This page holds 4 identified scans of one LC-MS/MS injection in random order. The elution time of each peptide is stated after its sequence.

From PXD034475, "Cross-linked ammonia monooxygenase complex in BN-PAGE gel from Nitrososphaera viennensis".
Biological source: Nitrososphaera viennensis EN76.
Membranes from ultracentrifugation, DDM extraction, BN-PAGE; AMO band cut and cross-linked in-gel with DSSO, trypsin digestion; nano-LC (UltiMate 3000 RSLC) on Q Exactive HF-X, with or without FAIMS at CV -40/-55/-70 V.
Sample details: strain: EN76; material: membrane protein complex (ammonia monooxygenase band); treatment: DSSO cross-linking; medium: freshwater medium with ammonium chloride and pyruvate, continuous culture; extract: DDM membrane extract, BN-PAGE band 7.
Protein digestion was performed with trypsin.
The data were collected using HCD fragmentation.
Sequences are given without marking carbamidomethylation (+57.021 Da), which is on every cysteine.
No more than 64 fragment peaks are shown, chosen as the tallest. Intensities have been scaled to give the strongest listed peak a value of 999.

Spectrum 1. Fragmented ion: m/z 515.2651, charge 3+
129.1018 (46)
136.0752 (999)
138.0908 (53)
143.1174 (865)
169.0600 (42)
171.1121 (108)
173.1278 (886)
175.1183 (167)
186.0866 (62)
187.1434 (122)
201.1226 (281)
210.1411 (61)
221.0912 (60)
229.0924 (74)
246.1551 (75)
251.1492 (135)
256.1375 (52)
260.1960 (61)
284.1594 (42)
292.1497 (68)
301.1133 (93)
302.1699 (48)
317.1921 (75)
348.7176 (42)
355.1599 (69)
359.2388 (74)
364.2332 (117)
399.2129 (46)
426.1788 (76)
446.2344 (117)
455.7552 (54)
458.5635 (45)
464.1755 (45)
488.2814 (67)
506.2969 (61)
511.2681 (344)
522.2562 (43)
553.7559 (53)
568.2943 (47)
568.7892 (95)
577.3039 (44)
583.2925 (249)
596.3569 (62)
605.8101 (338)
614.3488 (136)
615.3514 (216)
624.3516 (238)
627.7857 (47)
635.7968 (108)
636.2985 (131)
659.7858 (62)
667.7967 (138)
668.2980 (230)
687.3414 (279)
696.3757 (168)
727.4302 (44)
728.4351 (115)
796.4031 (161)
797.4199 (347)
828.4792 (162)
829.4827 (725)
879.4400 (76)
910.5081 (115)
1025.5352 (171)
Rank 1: GIYGQDLTLHEAAR [99%]
Fragment ions: 175.1183 y1 | 246.1551 y2 | 317.1921 y3 | 446.2344 y4 | 583.2925 y5 | 292.1497 y5++ | 696.3757 y6 | 797.4199 y7 | 399.2129 y7++ | 910.5081 y8 | 455.7552 y8++ | 1025.5352 y9 | 577.3039 y10++ | 605.8101 y11++ | 687.3414 y12++ | 458.5635 y12+++ | 171.1121 b2 | 568.2943 y10-H2O++ | 568.7892 y10-NH3++ | 143.1174 a2 | 186.0866 int(GQ) | 221.0912 int(YG) | 301.1133 int(GQD) | 464.1755 int(YGQD) | 136.0752 imm Y
Likely interfering peptide: IHLM(+15.99)LVGGNYM(+15.99)GNHELAR, 4+, precursor 515.00. Ions: 251.1492 b2 | 359.2388 y3 | 364.2332 b3 | 488.2814 y4 | 511.2681 b4 | 624.3516 b5 | 796.4031 y7
tR = 48.4 min

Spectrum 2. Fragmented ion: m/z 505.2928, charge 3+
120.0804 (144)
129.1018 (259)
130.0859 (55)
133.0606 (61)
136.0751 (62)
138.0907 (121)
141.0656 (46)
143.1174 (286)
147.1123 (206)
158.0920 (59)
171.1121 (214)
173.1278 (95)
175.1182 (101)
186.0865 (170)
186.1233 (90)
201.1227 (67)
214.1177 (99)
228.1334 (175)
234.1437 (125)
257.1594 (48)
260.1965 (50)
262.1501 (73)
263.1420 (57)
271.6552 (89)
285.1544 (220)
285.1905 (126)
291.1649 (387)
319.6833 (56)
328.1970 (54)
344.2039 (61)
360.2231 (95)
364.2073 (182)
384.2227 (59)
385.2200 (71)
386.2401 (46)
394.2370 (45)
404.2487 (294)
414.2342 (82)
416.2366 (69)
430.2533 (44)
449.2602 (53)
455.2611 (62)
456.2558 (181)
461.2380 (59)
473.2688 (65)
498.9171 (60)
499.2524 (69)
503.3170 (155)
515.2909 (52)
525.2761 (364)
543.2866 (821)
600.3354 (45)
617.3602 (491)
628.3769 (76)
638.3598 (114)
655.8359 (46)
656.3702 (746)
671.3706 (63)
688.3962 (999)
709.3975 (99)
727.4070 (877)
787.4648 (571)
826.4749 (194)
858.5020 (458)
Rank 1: KGAAGASIAVANVLGSK [99%]
Fragment ions: 147.1123 y1 | 234.1437 y2 | 291.1649 y3 | 404.2487 y4 | 503.3170 y5 | 617.3602 y6 | 688.3962 y7 | 787.4648 y8 | 394.2370 y8++ | 858.5020 y9 | 186.1233 b2 | 257.1594 b3 | 328.1970 b4 | 385.2200 b5 | 456.2558 b6 | 543.2866 b7 | 656.3702 b8 | 727.4070 b9 | 364.2073 b9++ | 826.4749 b10 | 449.2602 b11++ | 129.1018 y1-H2O | 130.0859 y1-NH3 | 386.2401 y4-H2O | 600.3354 y6-NH3 | 671.3706 y7-NH3 | 120.0804 b3-H2O++ | 525.2761 b7-H2O | 263.1420 b7-H2O++ | 638.3598 b8-H2O | 319.6833 b8-H2O++ | 709.3975 b9-H2O | 515.2909 a7 | 628.3769 a8 | 143.1174 int(AV-CO) | 158.0920 int(AN-CO) | 171.1121 int(AV) | 173.1278 int(SI-CO) | 186.0865 int(AN) | 201.1227 int(SI) | 214.1177 int(NV) | 285.1544 int(VAN) | 384.2227 int(VANV)
tR = 48.2 min

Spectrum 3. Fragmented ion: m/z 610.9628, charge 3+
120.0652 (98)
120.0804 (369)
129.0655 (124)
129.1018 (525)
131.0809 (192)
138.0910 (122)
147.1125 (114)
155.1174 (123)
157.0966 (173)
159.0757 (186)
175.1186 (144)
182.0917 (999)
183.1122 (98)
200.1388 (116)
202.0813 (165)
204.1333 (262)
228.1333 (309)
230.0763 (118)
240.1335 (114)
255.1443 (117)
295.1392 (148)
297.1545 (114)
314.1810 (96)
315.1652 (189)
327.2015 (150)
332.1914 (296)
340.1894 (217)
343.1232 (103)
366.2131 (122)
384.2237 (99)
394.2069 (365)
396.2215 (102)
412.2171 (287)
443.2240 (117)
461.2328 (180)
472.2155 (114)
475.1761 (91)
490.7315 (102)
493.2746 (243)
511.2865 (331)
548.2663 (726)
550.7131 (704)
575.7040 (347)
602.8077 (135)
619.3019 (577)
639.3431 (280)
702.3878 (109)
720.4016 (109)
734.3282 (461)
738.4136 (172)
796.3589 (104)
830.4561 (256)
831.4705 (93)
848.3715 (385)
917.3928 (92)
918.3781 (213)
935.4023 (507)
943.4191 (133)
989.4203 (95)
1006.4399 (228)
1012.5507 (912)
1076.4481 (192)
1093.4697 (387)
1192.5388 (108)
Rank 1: AGPSVVQVSASNDASEQGK [99%]
Fragment ions: 147.1125 y1 | 204.1333 y2 | 332.1914 y3 | 461.2328 y4 | 548.2663 y5 | 619.3019 y6 | 734.3282 y7 | 848.3715 y8 | 935.4023 y9 | 1006.4399 y10 | 1093.4697 y11 | 1192.5388 y12 | 129.0655 b2 | 412.2171 b5 | 511.2865 b6 | 639.3431 b7 | 738.4136 b8 | 129.1018 y1-H2O | 314.1810 y3-H2O | 315.1652 y3-NH3 | 443.2240 y4-H2O | 917.3928 y9-H2O | 918.3781 y9-NH3 | 989.4203 y10-NH3 | 1076.4481 y11-NH3 | 295.1392 b4-H2O | 394.2069 b5-H2O | 493.2746 b6-H2O | 720.4016 b8-H2O | 384.2237 a5 | 131.0809 int(SA-CO) | 159.0757 int(SA) | 200.1388 int(VQ-CO) | 202.0813 int(SN) | 228.1333 int(VQ) | 230.0763 int(ND) | 327.2015 int(VVQ)
tR = 37.9 min

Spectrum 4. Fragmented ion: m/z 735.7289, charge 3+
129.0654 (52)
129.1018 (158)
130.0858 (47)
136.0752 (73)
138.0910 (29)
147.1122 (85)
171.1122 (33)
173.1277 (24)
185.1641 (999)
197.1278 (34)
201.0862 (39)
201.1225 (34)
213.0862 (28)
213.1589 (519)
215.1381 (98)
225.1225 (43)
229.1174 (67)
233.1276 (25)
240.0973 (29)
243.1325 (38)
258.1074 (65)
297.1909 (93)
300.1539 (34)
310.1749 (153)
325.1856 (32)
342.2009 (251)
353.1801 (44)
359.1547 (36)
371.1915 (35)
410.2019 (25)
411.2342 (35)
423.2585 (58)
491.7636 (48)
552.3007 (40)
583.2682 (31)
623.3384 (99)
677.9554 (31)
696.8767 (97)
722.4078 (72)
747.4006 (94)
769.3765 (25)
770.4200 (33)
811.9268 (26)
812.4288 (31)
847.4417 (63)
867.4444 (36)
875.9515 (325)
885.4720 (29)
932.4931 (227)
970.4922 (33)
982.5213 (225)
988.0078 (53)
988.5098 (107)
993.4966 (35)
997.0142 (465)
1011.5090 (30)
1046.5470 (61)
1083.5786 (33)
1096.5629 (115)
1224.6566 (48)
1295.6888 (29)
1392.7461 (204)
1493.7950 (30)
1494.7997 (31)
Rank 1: LVELGAETPAKNPYVAELYK [99%]
Fragment ions: 147.1122 y1 | 310.1749 y2 | 423.2585 y3 | 552.3007 y4 | 623.3384 y5 | 722.4078 y6 | 885.4720 y7 | 982.5213 y8 | 491.7636 y8++ | 1096.5629 y9 | 1224.6566 y10 | 1295.6888 y11 | 1392.7461 y12 | 696.8767 y12++ | 1493.7950 y13 | 747.4006 y13++ | 811.9268 y14++ | 847.4417 y15++ | 875.9515 y16++ | 932.4931 y17++ | 997.0142 y18++ | 1046.5470 y19++ | 213.1589 b2 | 342.2009 b3 | 129.1018 y1-H2O | 130.0858 y1-NH3 | 988.0078 y18-H2O++ | 185.1641 a2 | 129.0654 int(GA) | 171.1122 int(LG) | 201.0862 int(AE) | 201.1225 int(VE-CO) | 215.1381 int(EL-CO) | 225.1225 int(EL-H2O) | 229.1174 int(VE) | 240.0973 int(GAE-H2O) | 243.1325 int(EL) | 258.1074 int(GAE) | 297.1909 int(PAK) | 300.1539 int(ELG) | 359.1547 int(GAET) | 371.1915 int(ELGA) | 411.2342 int(PAKN) | 136.0752 imm Y | 812.4288 y14++ M+1 | 988.5098 y18-H2O++ M+1 | 1494.7997 y13 M+1
tR = 71.2 min